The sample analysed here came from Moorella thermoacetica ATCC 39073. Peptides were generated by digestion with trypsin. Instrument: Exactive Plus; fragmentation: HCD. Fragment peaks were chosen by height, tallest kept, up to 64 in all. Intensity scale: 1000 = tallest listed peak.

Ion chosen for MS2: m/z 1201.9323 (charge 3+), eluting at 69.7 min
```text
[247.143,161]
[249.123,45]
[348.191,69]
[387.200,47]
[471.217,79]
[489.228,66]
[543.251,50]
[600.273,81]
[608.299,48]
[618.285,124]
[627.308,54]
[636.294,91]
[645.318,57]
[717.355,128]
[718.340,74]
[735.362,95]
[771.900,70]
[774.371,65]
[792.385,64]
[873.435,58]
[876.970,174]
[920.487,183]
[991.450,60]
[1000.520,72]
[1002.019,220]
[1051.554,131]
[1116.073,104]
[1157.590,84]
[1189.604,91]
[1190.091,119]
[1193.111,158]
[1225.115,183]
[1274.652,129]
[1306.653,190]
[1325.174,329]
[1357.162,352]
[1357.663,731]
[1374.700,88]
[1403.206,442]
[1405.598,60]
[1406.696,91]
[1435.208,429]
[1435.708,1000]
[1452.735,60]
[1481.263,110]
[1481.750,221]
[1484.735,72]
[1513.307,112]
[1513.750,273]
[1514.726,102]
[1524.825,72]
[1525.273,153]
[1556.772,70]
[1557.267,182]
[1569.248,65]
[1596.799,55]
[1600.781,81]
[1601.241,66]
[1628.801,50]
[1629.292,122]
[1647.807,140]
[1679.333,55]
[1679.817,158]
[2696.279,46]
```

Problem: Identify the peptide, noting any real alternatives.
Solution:
- VFTGSSGVGVTYAM(+15.99)EVYSPISGERLPVQMAIADR - 0.99

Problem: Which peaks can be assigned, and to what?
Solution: 1000.520 (y9), 771.900 (y14^2), 876.970 (y16^2), 920.487 (y17^2), 1002.019 (y18^2), 1051.554 (y19^2), 1116.073 (y20^2), 1225.115 (y22^2), 1357.162 (y24^2), 1406.696 (y25^2), 1435.208 (y26^2), 1484.735 (y27^2), 1556.772 (y29^2), 1628.801 (y31^2), 1679.333 (y32^2), 247.143 (b2), 348.191 (b3), 636.294 (b7), 735.362 (b8), 792.385 (b9), 1193.111 (y22-CH4SO^2), 2696.279 (y24-NH3), 1325.174 (y24-CH4SO^2), 1374.700 (y25-CH4SO^2), 1403.206 (y26-CH4SO^2), 1452.735 (y27-CH4SO^2), 1596.799 (y31-CH4SO^2), 387.200 (b4-H2O), 618.285 (b7-H2O), 717.355 (b8-H2O), 774.371 (b9-H2O), 873.435 (b10-H2O), 608.299 (a7), 249.123 (int(FT)), 1357.663 (y24^2 iso1), 1435.708 (y26^2 iso1), 1557.267 (y29^2 iso1), 1629.292 (y31^2 iso1)

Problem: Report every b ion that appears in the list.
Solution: b2, b3, b7, b8 and b9.

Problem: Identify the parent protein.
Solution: Oxalate oxidoreductase subunit alpha (Moth_1592, Q2RI41), residues 76 to 109 (not unique: other genes encoding it, 1).